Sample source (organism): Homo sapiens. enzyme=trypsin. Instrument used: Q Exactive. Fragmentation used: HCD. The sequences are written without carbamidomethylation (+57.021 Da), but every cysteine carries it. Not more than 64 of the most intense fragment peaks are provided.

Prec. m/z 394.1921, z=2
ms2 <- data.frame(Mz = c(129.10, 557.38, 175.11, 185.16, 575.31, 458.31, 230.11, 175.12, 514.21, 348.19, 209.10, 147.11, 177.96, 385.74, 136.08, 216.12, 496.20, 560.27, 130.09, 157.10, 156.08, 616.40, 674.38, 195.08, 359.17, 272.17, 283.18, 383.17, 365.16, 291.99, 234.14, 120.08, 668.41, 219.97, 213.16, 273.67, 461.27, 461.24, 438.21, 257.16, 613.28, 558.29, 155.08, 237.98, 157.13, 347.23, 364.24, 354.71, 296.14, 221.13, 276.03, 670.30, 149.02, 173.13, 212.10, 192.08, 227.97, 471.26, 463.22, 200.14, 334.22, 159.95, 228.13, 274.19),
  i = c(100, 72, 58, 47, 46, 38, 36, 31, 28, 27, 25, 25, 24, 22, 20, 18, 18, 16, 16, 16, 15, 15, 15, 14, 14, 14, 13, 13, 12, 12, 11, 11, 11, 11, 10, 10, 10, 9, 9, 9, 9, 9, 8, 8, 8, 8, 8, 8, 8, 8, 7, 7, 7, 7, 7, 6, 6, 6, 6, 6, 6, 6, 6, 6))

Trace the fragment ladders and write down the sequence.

The precursor, m/z 394.1921 with charge state 2+, has neutral mass 786.370 Da.

b series (read from the N-terminus; start 1.007, a proton):
b2 209.10: +208.09 = maybe A + H; order not shown
b3 296.14: +87.04 = S
b4 383.17: +87.03 = S
b5 514.21: +131.04 = M
b6 613.28: +99.07 = V
b7 670.30: +57.02 = G
From the last b ion to the whole peptide (MH+, less water): 99.07 = V

The steps fix [208.09]SSMVGV, where a mass stands for residues that they leave open.

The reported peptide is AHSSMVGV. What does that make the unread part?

208.09 = AH (calculated 208.096)
The whole peptide comes to 786.369 Da, against 786.370 measured.

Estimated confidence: 0.99
Interpreted peaks:
y2+ 175.11
b5+ 514.21
b2+ 209.10
b5-H2O+ 496.20
y2-H2O+ 157.10
b4+ 383.17
b4-H2O+ 365.16
b6+ 613.28
b3+ 296.14
b7+ 670.30